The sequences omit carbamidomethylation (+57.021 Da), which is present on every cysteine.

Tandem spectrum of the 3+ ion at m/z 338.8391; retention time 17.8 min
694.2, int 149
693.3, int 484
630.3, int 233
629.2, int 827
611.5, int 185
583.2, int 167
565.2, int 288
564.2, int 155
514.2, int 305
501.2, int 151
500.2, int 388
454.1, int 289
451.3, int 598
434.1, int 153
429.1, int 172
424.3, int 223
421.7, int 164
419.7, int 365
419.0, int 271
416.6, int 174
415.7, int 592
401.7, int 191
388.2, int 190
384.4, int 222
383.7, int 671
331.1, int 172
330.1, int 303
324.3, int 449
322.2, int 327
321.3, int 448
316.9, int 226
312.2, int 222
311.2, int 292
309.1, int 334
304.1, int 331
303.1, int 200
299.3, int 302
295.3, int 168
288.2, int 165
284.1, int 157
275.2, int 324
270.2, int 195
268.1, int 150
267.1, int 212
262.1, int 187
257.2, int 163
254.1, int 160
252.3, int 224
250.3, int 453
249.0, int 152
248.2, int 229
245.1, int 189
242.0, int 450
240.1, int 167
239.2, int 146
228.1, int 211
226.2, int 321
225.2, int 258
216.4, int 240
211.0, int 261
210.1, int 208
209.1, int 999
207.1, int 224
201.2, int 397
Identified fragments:
mz,ion
304.1,y2
564.2,y4
693.3,y5
415.7,y6^2
226.2,b4^2
451.3,y7^2 or b4
694.2,y5 isotope
Possible identities:
1. IAHEM(ox)IER, probability 0.98
Mods: oxidation on M5; Formula: C42H71N13O14S; Calculated monoisotopic mass: 1013.4964 Da; Bonds covered: 4 of 7; Protein: Bifunctional protein PyrR (pyrR, P39765); Position in protein: 20-27; Species: Bacillus subtilis; Observed mass: 1013.495 Da

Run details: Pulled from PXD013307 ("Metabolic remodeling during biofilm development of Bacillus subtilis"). Organism(s): Bacillus subtilis subsp. subtilis NCIB 3610 = ATCC 6051 = DSM 10. Experimental condition: strain: NCIB 3610; material: pellicle biofilm cells; time: 28 h. Proteins were digested with trypsin. Fragmented by HCD. The fragment scans are low resolution (about ±0.5 m/z).